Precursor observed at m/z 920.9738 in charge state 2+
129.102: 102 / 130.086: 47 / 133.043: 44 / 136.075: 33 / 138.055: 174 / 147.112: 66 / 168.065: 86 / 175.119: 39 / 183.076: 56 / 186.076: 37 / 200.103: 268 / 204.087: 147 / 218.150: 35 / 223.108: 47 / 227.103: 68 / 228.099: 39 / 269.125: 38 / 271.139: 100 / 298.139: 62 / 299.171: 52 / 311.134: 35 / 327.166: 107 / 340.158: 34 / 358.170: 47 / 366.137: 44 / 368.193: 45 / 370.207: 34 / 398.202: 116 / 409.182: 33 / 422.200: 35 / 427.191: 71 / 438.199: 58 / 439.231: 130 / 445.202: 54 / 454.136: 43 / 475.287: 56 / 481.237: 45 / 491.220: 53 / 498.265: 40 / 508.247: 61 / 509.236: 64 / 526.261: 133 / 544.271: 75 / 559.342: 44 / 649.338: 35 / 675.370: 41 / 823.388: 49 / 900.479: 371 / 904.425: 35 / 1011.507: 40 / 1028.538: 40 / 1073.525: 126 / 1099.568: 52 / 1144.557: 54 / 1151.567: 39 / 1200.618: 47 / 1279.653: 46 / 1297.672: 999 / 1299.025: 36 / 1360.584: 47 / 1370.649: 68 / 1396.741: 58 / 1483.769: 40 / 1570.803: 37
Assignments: {"y1-H2O": 129.102, "y1-NH3": 130.086, "y1": 147.112, "b2-NH3": 183.076, "b2": 200.103, "y2": 218.150, "b3": 271.139, "b4-H2O": 340.158, "b4": 358.170, "PTAQ internal": 398.202, "b5-H2O": 427.191, "b5": 445.202, "y5": 475.287, "b6-H2O": 526.261, "b6": 544.271, "y13++": 649.338, "y7": 675.370, "y9": 900.479, "y10-NH3": 1011.507, "y10": 1028.538, "y11": 1099.568, "y12": 1200.618, "y13-H2O": 1279.653, "y13": 1297.672, "y14": 1396.741, "y15": 1483.769, "y16": 1570.803}
Proposed sequence: AQASSVPTAQPQAEGSLAK
Confidence: 99%
PTMs: none; Formula: C77H129N23O29; Share of listed intensity explained: 58%; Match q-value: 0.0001; Order not fixed by the main ion series: A1-Q2, P11-Q12, A13-E14, G15-L17

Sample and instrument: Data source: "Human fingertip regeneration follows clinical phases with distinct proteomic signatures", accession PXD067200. The biological source of the sample is Homo sapiens. Human fingertip amputations were treated with a silicone finger cap with a reservoir from which wound fluid was collected at regular intervals during regeneration. Wound fluid proteomes were profiled by gel-based LC-MS/MS to characterize four clinically defined regeneration phases (coagulation, hypergranulation, proliferation, epithelialization). Each wound fluid sample was separated on a gel and cut into several regions that were measured separately. Wound fluid proteins separated by gel; gel regions excised, reduced, alkylated, in-gel trypsin digested; retention time peptide standards spiked; nano-LC with trap column, 90 min gradient; Q Exactive HF data-dependent acquisition, label-free. Experimental condition: material: wound fluid; clinical group: fingertip amputation wound; treatment: silicone finger cap. Digestion of the proteins employed trypsin. Instrument | Q Exactive HF.